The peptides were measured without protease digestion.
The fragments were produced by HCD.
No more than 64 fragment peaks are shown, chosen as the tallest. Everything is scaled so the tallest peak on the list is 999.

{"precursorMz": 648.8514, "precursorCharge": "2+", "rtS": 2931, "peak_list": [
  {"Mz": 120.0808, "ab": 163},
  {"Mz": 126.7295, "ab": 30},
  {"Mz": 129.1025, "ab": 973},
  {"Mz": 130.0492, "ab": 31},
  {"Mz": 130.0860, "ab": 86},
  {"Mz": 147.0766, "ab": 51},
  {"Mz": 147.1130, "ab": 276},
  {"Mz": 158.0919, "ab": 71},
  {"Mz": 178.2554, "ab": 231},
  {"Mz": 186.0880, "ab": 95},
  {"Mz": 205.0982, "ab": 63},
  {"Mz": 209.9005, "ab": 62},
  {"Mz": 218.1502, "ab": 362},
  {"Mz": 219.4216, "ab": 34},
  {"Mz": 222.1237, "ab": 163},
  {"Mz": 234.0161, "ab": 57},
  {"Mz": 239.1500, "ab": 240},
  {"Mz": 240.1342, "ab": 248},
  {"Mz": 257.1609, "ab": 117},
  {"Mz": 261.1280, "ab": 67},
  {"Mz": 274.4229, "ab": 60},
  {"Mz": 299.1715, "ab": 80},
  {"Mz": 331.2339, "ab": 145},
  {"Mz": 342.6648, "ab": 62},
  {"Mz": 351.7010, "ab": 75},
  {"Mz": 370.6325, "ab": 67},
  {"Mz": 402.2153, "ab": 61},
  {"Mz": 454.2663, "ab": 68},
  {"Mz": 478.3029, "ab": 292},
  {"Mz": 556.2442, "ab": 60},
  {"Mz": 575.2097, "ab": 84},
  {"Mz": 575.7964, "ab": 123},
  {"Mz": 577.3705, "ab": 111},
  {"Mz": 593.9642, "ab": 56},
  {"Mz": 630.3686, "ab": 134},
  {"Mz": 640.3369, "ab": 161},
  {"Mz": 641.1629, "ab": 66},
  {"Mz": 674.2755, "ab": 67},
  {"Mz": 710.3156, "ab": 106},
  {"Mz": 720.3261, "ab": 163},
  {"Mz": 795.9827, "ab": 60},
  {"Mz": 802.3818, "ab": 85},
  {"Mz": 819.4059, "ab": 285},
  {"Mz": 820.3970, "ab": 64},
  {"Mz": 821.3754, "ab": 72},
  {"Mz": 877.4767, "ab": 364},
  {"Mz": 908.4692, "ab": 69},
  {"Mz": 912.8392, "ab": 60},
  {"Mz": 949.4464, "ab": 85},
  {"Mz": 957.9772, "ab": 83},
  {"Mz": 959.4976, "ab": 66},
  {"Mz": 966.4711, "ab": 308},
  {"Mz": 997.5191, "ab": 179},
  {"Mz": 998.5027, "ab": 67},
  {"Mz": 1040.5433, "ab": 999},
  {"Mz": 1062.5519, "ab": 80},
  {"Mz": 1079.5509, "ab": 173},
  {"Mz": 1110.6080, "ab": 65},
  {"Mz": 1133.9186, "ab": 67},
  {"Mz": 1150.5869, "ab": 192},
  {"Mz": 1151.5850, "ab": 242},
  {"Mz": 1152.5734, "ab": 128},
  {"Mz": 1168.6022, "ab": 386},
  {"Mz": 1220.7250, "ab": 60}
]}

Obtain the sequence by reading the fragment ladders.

With m/z 648.8514 and charge 2+, the precursor has a neutral mass of 1295.688 Da.

From the C-terminus, the y series, with water plus one proton (19.018) as its origin:
y1 147.1130: +128.0952 = K
y2 218.1502: +71.0372 = A
y3 331.2339: +113.0837 = L/I
y4 478.3029: +147.0690 = F
y5 577.3705: +99.0676 = V
y? 877.4767: +300.1062 = a gap (could be H + Y, or N + W, in either order)
y? 1040.5433: +163.0666 = Y
y? 1168.6022: +128.0589 = Q
From the last y ion to the whole peptide (MH+): 128.09 = K

b series from the N-terminal end, starting value H+ (1.007):
b2 257.1609: +256.1536 = a gap (could be K + Q, in either order)
b? 720.3261: +463.1652 = a stretch that the mass alone does not identify
b? 819.4059: +99.0798 = V
b? 966.4711: +147.0652 = F
b? 1079.5509: +113.0798 = L/I
b? 1150.5869: +71.0360 = A
From the last b ion to the whole peptide (MH+ - H2O): 128.10 = K

So far the sequence reads KQY[gap 300.1062]VFLAK, with masses in place of the unread parts. Read L as L or I.

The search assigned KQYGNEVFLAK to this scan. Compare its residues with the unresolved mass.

The gap of 300.1062 is GNE, calculated 300.107.
Calculated mass 1295.687 Da; observed 1295.688 Da.

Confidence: 0.99
Fragment ions: y(1) 147.1130 | y(2) 218.1502 | y(3) 331.2339 | y(4) 478.3029 | y(5) 577.3705 | y(8) 877.4767 | y(9) 1040.5433 | y(10) 1168.6022 | b(2) 257.1609 | b(6) 720.3261 | b(7) 819.4059 | b(8) 966.4711 | b(9) 1079.5509 | b(10) 1150.5869 | b(10)++ 575.7964 | y(1)-H2O 129.1025 | y(1)-NH3 130.0860 | y(10)-NH3 1151.5850 | b(2)-H2O 239.1500 | b(2)-NH3 240.1342 | b(3)-H2O 402.2153 | b(7)-NH3 802.3818 | b(8)-NH3 949.4464 | parent-NH3++ 640.3369 | immonium F 120.0808